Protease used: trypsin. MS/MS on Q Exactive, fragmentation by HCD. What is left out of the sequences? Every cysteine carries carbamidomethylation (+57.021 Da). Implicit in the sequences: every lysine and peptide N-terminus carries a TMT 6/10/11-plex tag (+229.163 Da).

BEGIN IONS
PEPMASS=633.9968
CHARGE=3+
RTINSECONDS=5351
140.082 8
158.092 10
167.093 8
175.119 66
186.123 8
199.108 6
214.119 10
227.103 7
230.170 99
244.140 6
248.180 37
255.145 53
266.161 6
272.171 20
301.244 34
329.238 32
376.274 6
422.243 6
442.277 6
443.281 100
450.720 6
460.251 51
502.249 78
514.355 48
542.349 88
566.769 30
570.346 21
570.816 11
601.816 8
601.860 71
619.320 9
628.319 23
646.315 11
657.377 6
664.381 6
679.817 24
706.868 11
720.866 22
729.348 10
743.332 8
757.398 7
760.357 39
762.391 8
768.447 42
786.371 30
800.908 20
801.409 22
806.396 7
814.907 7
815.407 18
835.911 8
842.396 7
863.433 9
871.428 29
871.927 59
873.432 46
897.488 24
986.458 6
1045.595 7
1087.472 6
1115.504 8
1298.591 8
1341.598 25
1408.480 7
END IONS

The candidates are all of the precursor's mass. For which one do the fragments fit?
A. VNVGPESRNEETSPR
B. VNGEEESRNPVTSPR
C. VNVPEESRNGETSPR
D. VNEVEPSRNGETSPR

Best fit: C

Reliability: 99%
Labelled peaks: [(175.119, "y1 +R"), (272.171, "y2 +P"), (460.251, "y4 +TS"), (646.315, "y6 +GE"), (760.357, "y7 +N"), (502.249, "y9^2 +SR"), (566.769, "y10^2 +E"), (679.817, "y12^2 +PE"), (729.348, "y13^2 +V"), (786.371, "y14^2 +N"), (329.238, "b1 +V"), (443.281, "b2 +N"), (542.349, "b3 +V"), (768.447, "b5 +PE"), (897.488, "b6 +E"), (570.816, "b8^2 +SR"), (720.866, "b11^2 +NGE"), (814.907, "b13^2 +TS"), (863.433, "b14^2 +P"), (158.092, "y1-NH3"), (255.145, "y2-NH3"), (743.332, "y7-NH3"), (986.458, "y9-NH3"), (1115.504, "y10-NH3"), (1341.598, "y12-NH3"), (619.320, "b9-NH3^2"), (762.391, "b12-H2O^2"), (806.396, "b13-NH3^2"), (301.244, "a1"), (514.355, "a3"), (628.319, "precursor-NH3^3"), (186.123, "int(NV-CO)"), (199.108, "int(PE-CO)"), (214.119, "int(NV)"), (227.103, "int(PE)"), (244.140, "int(SR)"), (230.170, "whole tag")]